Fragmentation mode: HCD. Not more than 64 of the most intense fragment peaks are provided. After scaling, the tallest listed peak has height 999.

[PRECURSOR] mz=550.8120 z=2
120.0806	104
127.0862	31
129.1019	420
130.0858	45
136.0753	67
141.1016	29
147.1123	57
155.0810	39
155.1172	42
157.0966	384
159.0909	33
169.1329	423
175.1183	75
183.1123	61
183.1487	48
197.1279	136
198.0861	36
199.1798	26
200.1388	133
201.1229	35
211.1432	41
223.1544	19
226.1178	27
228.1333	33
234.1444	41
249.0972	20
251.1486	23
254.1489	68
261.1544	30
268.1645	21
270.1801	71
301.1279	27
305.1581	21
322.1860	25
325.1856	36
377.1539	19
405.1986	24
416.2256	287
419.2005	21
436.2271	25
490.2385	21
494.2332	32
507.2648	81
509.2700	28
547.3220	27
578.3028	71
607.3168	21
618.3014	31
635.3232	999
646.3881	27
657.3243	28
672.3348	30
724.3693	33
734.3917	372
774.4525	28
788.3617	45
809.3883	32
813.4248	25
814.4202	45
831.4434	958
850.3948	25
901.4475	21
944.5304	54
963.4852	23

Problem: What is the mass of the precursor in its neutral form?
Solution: Neutral mass: 1099.609 Da; formula: (m/z − 1.00728) × 2.

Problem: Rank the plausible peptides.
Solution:
1) (carb)-ILPVGAANFR, 0.99

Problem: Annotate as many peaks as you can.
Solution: 175.1183 y1 +R | 322.1860 y2 +F | 436.2271 y3 +N | 507.2648 y4 +A | 578.3028 y5 +A | 635.3232 y6 +G | 734.3917 y7 +V | 831.4434 y8 +P | 416.2256 y8^2+ | 944.5304 y9 +L | 157.0966 b1 +(carb)-I | 270.1801 b2 +L | 305.1581 y2-NH3 | 419.2005 y3-NH3 | 490.2385 y4-NH3 | 618.3014 y6-NH3 | 814.4202 y8-NH3 | 129.1019 a1 | 169.1329 int(PV-CO) | 183.1487 int(LP-CO) | 197.1279 int(PV) | 211.1432 int(LP) | 228.1333 int(VGA) | 254.1489 int(PVG) | 325.1856 int(PVGA) | 120.0806 F immonium

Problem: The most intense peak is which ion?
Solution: You are looking at y6 at m/z 635.3232, which corresponds to the last 6 residues (GAANFR), charge 1+.

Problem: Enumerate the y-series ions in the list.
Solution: y1, y2, y3, y4, y5, y6, y7, y8 and y9.

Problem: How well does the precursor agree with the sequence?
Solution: From the calculated m/z, 550.8142, an error of -4.0 ppm follows.